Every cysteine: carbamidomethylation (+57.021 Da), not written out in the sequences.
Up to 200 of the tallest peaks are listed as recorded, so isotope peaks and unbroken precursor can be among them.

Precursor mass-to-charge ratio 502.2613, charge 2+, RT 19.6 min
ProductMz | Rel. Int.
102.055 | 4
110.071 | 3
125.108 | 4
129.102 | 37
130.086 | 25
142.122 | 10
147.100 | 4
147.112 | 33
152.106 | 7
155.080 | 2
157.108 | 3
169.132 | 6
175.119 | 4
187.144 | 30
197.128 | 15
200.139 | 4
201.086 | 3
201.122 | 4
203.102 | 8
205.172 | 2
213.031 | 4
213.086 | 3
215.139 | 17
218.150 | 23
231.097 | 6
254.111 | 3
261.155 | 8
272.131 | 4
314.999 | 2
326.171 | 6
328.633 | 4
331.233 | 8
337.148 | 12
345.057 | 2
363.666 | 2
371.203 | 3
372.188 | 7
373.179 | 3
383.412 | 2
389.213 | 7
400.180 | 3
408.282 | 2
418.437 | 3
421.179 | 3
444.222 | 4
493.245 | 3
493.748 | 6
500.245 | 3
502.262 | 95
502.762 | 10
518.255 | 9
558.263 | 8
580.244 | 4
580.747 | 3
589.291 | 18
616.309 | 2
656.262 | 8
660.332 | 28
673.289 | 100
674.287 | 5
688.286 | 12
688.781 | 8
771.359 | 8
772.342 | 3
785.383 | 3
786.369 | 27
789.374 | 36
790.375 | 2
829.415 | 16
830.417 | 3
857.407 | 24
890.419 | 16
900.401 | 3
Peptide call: RDTANDLAK
Confidence: very strong, 99%
PTMs: none
Mass error: -1.4 ppm
Intensity explained: 57%
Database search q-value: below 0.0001
Organism: Mus musculus
Residues whose order the peaks leave open: R1-D2
Peak labels:
m/z 129.10: y1-H2O
m/z 130.09: y1-NH3
m/z 147.11: y1
m/z 200.14: y2-H2O
m/z 201.12: y2-NH3
m/z 218.15: y2
m/z 272.13: b2
m/z 328.63: b6-NH3²⁺
m/z 331.23: y3
m/z 337.15: b6²⁺
m/z 373.18: b3
m/z 444.22: b4
m/z 493.75: parent-NH3²⁺
m/z 502.26: parent²⁺
m/z 502.76: parent²⁺ isotope
m/z 558.26: b5
m/z 656.26: b6-NH3
m/z 673.29: b6
m/z 674.29: b6 isotope
m/z 786.37: b7
m/z 829.42: y8-H2O
m/z 830.42: y8-H2O isotope
m/z 857.41: b8

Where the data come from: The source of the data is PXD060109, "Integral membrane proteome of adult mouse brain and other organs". Sample: Mus musculus. Recorded for this sample: genotype: wild type; material: forebrain; extract: integral membrane fraction (carbonate-extracted); time: adult. The digesting enzyme was trypsin.